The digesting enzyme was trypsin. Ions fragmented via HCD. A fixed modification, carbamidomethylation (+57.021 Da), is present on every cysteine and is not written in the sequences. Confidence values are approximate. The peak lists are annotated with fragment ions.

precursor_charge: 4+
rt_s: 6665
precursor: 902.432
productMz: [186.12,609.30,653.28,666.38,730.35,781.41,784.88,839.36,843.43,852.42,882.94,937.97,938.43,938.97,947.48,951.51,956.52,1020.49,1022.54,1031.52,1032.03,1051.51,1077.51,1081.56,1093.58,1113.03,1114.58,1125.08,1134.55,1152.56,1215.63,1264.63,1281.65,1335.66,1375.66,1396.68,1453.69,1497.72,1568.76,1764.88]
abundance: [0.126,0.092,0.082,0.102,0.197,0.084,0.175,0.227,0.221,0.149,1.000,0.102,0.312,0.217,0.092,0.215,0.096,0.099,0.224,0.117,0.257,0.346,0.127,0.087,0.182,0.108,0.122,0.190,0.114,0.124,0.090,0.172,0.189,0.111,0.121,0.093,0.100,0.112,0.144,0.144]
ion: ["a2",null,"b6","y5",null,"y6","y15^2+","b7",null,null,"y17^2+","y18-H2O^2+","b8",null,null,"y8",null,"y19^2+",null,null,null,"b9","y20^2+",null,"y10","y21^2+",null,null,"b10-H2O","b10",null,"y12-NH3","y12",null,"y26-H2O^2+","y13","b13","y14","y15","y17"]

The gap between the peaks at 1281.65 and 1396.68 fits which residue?
For a gap of 115.03, the match is aspartate (D), with residue mass 115.03.

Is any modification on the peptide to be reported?
Yes, namely oxidation on M15.

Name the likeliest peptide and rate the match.
* NVMGHNWVLTTEANM(+15.99)QPVATDGMAAGIDKDYLK (prob. 99%)
Probably co-isolated: M(+15.99)VFTSSADGGSYICTGTLLNNGNSPK, 3+, precursor 903.08. Ions: y7 730.35, y8 843.43, y9 956.52, y11 1114.58, y12 1215.63